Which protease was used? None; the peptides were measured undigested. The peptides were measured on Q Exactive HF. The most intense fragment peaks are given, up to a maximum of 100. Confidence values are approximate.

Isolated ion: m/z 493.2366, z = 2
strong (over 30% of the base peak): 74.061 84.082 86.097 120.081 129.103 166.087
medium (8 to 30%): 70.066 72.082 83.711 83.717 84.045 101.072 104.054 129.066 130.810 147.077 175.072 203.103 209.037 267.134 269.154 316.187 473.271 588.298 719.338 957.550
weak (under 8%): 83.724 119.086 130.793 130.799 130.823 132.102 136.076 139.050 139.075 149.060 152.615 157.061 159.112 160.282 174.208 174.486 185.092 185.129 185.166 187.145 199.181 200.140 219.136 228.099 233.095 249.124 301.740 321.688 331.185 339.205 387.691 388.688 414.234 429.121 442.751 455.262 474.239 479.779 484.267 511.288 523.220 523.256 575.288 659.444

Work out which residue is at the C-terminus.
Phenylalanine [F].

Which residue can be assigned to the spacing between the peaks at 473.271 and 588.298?
The match is aspartate (D): gap 115.027, residue mass 115.027.

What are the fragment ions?
* 72.082 = imm(V)
* 74.061 = imm(T)
* 84.082 = imm(K-NH3)
* 104.054 = imm(M)
* 120.081 = imm(F)
* 147.077 = a(2)
* 157.061 = b(2)-H2O
* 166.087 = y(1)
* 175.072 = b(2)
* 228.099 = b(3)-H2O
* 249.124 = y(2)-H2O
* 267.134 = y(2)
* 414.234 = int(AKVD)
* 455.262 = b(5)-H2O
* 473.271 = b(5)
* 474.239 = int(KVDM)
* 588.298 = b(6)
* 719.338 = b(7)

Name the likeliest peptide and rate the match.
SSAKVDMTF (99%)

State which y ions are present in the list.
y1 and y2.